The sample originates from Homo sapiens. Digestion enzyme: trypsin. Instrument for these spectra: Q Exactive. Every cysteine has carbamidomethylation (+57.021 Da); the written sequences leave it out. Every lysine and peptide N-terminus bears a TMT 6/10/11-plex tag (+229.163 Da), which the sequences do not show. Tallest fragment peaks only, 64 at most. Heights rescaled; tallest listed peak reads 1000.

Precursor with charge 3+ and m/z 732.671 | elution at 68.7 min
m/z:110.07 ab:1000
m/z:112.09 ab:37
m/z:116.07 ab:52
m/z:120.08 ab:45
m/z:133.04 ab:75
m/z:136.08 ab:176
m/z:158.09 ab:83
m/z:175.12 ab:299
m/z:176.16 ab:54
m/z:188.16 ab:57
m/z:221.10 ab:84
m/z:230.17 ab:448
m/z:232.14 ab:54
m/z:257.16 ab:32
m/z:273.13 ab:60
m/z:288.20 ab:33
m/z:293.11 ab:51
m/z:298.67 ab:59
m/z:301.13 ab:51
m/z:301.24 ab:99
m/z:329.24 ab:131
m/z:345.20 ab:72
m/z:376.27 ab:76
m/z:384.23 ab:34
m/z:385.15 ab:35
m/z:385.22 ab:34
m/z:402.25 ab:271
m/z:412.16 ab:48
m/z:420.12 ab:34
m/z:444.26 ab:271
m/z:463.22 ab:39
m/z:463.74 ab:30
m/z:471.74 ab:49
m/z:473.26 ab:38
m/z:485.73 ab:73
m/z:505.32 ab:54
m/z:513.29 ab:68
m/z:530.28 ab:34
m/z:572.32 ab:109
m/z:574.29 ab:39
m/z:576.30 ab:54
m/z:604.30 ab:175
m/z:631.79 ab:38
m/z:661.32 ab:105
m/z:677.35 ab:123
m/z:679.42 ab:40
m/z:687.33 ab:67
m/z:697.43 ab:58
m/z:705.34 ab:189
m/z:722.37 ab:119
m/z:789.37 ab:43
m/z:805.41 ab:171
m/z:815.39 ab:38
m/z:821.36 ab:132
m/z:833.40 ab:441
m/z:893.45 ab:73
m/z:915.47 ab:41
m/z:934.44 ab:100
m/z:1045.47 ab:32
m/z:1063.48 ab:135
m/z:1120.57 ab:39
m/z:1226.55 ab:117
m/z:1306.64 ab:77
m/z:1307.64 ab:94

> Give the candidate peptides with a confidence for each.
{"VDCTQHYELCSGN[Deamidated]QVR": "99%"}

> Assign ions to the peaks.
  110.07 H immonium
  112.09 R-NH3 immonium
  133.04 C(cam) immonium
  136.08 Y immonium
  158.09 y1-NH3
  175.12 y1
  230.17 intact tag
  257.16 y2-NH3
  273.13 internal-HY-CO
  293.11 internal-YE
  301.13 internal-HY
  301.24 a1
  329.24 b1
  384.23 y3-H2O
  385.22 y3-NH3
  402.25 y3
  420.12 internal-CSGN[Deamidated]
  444.26 b2
  485.73 b6²⁺
  574.29 y5
  576.30 a3
  604.30 b3
  631.79 b8²⁺
  661.32 y6
  677.35 a4
  687.33 b4-H2O
  705.34 b4
  805.41 a5
  815.39 b5-H2O
  821.36 y7
  833.40 b5
  934.44 y8
  1045.47 y9-H2O
  1063.48 y9
  1226.55 y10

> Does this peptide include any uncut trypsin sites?
Count: 0.

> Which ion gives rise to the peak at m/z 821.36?
The m/z 821.36 peak is y7, meaning the last 7 residues (CSGNQVR), charge 1+.

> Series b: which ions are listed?
b1, b2, b3, b4, b5, b6 and b8.